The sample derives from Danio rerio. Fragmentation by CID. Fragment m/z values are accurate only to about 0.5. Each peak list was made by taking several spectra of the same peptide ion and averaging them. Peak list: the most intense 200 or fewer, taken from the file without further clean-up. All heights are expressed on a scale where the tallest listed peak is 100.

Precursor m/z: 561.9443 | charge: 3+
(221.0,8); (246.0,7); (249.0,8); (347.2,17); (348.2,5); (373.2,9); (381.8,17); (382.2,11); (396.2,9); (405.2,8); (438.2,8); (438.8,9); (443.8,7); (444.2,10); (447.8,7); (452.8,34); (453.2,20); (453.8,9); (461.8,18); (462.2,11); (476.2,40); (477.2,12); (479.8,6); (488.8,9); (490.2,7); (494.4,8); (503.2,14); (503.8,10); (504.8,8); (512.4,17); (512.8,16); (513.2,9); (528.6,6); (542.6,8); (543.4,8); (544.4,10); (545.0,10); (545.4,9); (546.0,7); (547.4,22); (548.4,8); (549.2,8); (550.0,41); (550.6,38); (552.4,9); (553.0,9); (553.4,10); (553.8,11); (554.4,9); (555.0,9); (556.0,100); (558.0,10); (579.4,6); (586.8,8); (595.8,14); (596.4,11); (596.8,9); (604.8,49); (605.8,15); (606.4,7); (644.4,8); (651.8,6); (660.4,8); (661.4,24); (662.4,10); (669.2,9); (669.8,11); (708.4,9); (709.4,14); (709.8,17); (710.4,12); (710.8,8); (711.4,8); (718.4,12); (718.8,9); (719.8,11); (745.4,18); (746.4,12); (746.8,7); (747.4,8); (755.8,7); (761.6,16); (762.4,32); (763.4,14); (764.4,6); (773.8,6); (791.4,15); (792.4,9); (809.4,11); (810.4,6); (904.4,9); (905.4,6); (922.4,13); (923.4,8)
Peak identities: y3 +TAR (347.2); y4 +E (476.2); y5 +A (547.4); y6 +N (661.4); y7 +T (762.4); y7²⁺ (381.8); y8²⁺ +I (438.2); y9²⁺ +T (488.8); y10²⁺ +E (553.4); y13²⁺ +TTQ (718.4); b2 +TF (249.0); b5 +TTQ (579.4); b6 +E (708.4); b7 +T (809.4); b7²⁺ (405.2); b8 +I (922.4); b8²⁺ (461.8); b9²⁺ +T (512.4); b11²⁺ +NA (604.8); b13²⁺ +ET (719.8); y6-NH3 (644.4); b8-H2O²⁺ (452.8); b12-H2O²⁺ (660.4); precursor-H2O³⁺ (556.0); y4 M+1 (477.2); y5 M+1 (548.4); y6 M+1 (662.4); y7 M+1 (763.4); b7 M+1 (810.4); b8 M+1 (923.4)
Candidates, best first:
  TFTTQETITNAETAR (prob. 99%)
Theoretical neutral mass: 1682.8111 Da | Share of listed intensity explained: 45% | Bonds covered: 10 of 14 | Order not fixed by the main ion series: T1-F2, T3-Q5, A14-R15